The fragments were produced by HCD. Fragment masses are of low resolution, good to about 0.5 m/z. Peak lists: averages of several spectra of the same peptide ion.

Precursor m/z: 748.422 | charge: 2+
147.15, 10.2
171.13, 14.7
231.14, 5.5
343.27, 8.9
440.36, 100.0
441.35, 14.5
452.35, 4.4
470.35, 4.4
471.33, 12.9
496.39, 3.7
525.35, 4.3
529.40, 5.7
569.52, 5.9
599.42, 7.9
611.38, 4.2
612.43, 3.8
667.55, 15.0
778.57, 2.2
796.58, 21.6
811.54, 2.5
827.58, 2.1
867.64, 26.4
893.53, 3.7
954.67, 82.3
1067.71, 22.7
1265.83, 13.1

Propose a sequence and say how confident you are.
ETPTISAEVKPPVK
Certainty: 0.99

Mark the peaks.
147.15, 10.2 y_1
171.13, 14.7 ?
231.14, 5.5 b_2
343.27, 8.9 y_3
440.36, 100.0 y_4
441.35, 14.5 y_4 isotope
452.35, 4.4 ?
470.35, 4.4 ?
471.33, 12.9 ?
496.39, 3.7 ?
525.35, 4.3 ?
529.40, 5.7 ?
569.52, 5.9 ?
599.42, 7.9 ?
611.38, 4.2 b_6-H2O
612.43, 3.8 ?
667.55, 15.0 y_6
778.57, 2.2 y_7-H2O
796.58, 21.6 y_7
811.54, 2.5 b_8-H2O
827.58, 2.1 ?
867.64, 26.4 y_8
893.53, 3.7 ?
954.67, 82.3 y_9
1067.71, 22.7 y_10
1265.83, 13.1 y_12

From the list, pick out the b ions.
b2.

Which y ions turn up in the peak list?
y1, y3, y4, y6, y7, y8, y9, y10 and y12.

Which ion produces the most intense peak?
That peak, m/z 440.36, is y_4: the last 4 residues (PPVK), charge 1+.